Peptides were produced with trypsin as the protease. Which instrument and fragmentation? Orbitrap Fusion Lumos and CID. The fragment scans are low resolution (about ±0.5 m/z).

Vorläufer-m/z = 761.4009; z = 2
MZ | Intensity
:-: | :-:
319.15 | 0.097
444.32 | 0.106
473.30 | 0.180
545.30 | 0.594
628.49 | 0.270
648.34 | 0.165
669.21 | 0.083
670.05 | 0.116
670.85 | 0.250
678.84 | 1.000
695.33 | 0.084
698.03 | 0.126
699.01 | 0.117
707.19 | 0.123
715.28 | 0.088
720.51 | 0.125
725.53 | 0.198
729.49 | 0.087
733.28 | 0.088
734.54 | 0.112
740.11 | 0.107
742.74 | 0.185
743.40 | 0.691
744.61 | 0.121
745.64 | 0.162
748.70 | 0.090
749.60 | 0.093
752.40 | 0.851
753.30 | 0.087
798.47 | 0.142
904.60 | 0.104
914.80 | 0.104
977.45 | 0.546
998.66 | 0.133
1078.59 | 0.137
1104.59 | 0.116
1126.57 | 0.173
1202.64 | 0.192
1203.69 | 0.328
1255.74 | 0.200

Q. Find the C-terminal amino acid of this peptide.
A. The residue is phenylalanine (F).

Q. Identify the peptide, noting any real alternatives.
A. [TMT6plex]-TLTPAGDLQETF
Certainty: 99%

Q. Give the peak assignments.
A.
b3	545.30
y9	977.45
b10	1255.74
b9	1126.57
y10	1078.59
b8	998.66
b2	444.32

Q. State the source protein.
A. Presequence protease, mitochondrial (Pitrm1, A0A0G2K6D5), residues 728 to 739.

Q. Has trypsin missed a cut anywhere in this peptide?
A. Missed cleavages: none.

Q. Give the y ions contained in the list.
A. y9 and y10.

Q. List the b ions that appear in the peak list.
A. b2, b3, b8, b9 and b10.